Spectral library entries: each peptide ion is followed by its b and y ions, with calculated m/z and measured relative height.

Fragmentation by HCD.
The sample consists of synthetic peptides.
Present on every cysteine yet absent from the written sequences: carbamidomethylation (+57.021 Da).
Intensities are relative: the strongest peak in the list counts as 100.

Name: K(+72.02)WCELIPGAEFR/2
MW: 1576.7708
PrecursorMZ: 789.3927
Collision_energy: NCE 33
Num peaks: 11
175.1190 13 y(1)
322.1874 12 y(2)
387.2027 21 b(2)
451.2299 2 y(3)
579.2885 5 y(5)
676.3413 100 y(6)
702.3369 1 b(11)++
789.4254 31 y(7)
902.5094 16 y(8)
1031.5520 19 y(9)
1056.5183 3 b(8)

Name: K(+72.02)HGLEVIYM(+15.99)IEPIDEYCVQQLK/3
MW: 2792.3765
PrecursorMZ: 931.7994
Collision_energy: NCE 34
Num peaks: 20
147.1128 13 y(1)
260.1969 10 y(2)
338.1823 25 b(2)
388.2554 10 y(3)
395.2037 6 b(3)
425.2451 21 b(7)++
506.7767 23 b(8)++
508.2878 12 b(4)
516.3140 18 y(4)
580.2944 17 b(9)++
615.3824 14 y(5)
637.3304 27 b(5)
736.3988 73 b(6)
775.4131 5 y(6)
849.4828 100 b(7)
1012.5462 57 b(8)
1159.5817 45 b(9)
1272.6656 9 b(10)
1324.1427 13 b(21)++
1401.7083 15 b(11)

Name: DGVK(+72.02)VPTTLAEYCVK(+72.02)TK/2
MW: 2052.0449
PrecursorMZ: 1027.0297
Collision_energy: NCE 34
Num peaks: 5
147.1128 57 y(1)
272.1241 37 b(3)
448.2766 17 y(3)
472.2402 100 b(4)
870.4567 41 b(8)

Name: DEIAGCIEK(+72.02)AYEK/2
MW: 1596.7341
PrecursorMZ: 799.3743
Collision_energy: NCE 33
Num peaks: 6
147.1128 32 y(1)
245.0768 100 b(2)
358.1609 29 b(3)
510.2558 23 y(4)
839.4146 25 y(6)
952.4986 13 y(7)

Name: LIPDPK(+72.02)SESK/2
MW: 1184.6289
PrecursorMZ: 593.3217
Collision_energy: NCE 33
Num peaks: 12
147.1128 11 y(1)
227.1754 9 b(2)
234.1448 12 y(2)
374.1978 25 y(6)++
431.7113 2 y(7)++
450.2195 9 y(4)
480.2376 43 y(8)++
536.7797 2 y(9)++
650.3356 5 y(5)
747.3883 100 y(6)
862.4153 16 y(7)
959.4680 44 y(8)

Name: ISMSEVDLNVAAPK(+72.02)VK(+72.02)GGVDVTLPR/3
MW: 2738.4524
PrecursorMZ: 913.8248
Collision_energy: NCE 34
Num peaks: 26
175.1190 15 y(1)
201.1234 5 b(2)
272.1717 30 y(2)
385.2558 15 y(3)
486.3035 10 y(4)
548.2385 2 b(5)
585.3719 18 y(5)
647.3069 2 b(6)
700.3988 14 y(6)
755.4354 24 y(13)++
762.3339 6 b(7)
790.9540 3 y(14)++
799.4672 4 y(7)
856.4887 13 y(8)
913.5101 100 y(9)
913.9821 2 b(16)++
989.4608 7 b(9)
1088.5293 8 b(10)
1113.6262 42 y(10)
1159.5664 2 b(11)
1212.6947 28 y(11)
1230.6035 4 b(12)
1412.8108 4 y(12)
1509.8635 21 y(13)
1580.9006 3 y(14)
1651.9377 4 y(15)

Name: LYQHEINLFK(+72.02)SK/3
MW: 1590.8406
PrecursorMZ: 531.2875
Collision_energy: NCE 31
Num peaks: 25
147.1128 100 y(1)
234.1448 89 y(2)
271.6397 9 b(4)++
277.1547 50 b(2)
291.1683 22 y(4)++
336.1610 35 b(5)++
347.7103 13 y(5)++
405.2133 28 b(3)
434.2609 90 y(3)
449.7245 16 b(7)++
461.2738 19 y(7)++
542.2722 14 b(4)
581.3293 96 y(4)
594.3246 52 y(9)++
671.3148 54 b(5)
694.4134 35 y(5)
739.8856 16 y(11)++
784.3988 16 b(6)
808.4564 72 y(6)
898.4418 41 b(7)
921.5404 13 y(7)
1011.5258 28 b(8)
1050.5830 28 y(8)
1158.5942 5 b(9)
1187.6418 6 y(9)

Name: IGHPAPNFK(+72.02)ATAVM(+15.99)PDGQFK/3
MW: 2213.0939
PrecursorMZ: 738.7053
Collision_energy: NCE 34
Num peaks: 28
147.1128 7 y(1)
171.1128 3 b(2)
294.1812 9 y(2)
308.1717 26 b(3)
346.1741 5 y(6)++
405.2245 2 b(4)
419.6918 4 y(7)++
422.2398 2 y(3)
476.2616 25 b(5)
479.2613 28 y(4)
517.7745 14 b(9)++
553.2931 9 b(10)++
594.2882 6 y(5)
603.8170 5 b(11)++
639.3355 4 b(12)++
687.3573 11 b(7)
691.3409 100 y(6)
834.4257 24 b(8)
838.3763 25 y(7)
937.4448 24 y(8)
1008.4819 12 y(9)
1034.5417 14 b(9)
1105.5789 12 b(10)
1109.5295 16 y(10)
1180.5667 16 y(11)
1206.6266 4 b(11)
1277.6637 7 b(12)
1376.7321 4 b(13)

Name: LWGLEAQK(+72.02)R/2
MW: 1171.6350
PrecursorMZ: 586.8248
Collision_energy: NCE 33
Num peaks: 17
175.1190 5 y(1)
287.6690 1 y(4)++
300.1707 11 b(2)
352.1903 1 y(5)++
357.1921 11 b(3)
375.2350 3 y(2)
408.7323 1 y(6)++
470.2762 1 b(4)
503.2936 5 y(3)
530.2827 2 y(8)++
574.3307 20 y(4)
599.3188 1 b(5)
670.3559 1 b(6)
703.3734 25 y(5)
816.4574 10 y(6)
873.4789 100 y(7)
1059.5582 8 y(8)

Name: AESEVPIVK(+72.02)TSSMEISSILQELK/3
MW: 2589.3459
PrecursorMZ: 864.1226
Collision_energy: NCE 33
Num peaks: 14
147.1128 57 y(1)
201.0870 57 b(2)
288.1190 22 b(3)
417.1616 46 b(4)
630.3821 36 y(5)
726.3668 26 b(7)
830.4982 53 y(7)
917.5302 100 y(8)
1030.6143 39 y(9)
1038.0688 32 y(18)++
1101.5641 19 b(20)++
1377.7294 24 y(12)
1464.7615 29 y(13)
1565.8091 38 y(14)